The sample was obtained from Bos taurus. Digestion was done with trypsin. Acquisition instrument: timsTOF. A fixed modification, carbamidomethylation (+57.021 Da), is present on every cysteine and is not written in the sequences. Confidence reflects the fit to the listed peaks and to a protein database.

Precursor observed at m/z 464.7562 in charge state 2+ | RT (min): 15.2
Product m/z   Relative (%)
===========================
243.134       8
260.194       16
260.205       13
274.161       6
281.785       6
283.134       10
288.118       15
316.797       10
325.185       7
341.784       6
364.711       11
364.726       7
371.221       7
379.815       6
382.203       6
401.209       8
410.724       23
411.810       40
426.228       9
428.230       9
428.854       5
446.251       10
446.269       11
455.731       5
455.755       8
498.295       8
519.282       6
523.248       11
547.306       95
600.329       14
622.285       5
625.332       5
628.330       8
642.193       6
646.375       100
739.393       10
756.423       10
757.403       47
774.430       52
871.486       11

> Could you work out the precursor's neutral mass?
927.498 Da, from (m/z − 1.00728) × 2.

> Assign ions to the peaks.
- y2+, 260.19
- y4+, 446.27
- y5+, 547.31
- y5++, 274.16
- y6+, 646.38
- y7+, 774.43
- y8+, 871.49
- b4+, 382.20
- y7-H2O+, 756.42
- y7-NH3+, 757.40
- b6-NH3+, 523.25
- precursor-H2O++, 455.76
- int. EL, 243.13
- int. TGE, 288.12
- int. PQV, 325.19

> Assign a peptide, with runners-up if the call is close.
GPQVTGELK
Estimated confidence: 0.99

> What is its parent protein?
AHNAK nucleoprotein (AHNAK, A0A3Q1NE82), residues 5168 to 5176.

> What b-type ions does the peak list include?
b4.

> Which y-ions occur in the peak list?
y2, y4, y5, y6, y7 and y8.

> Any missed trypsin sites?
None.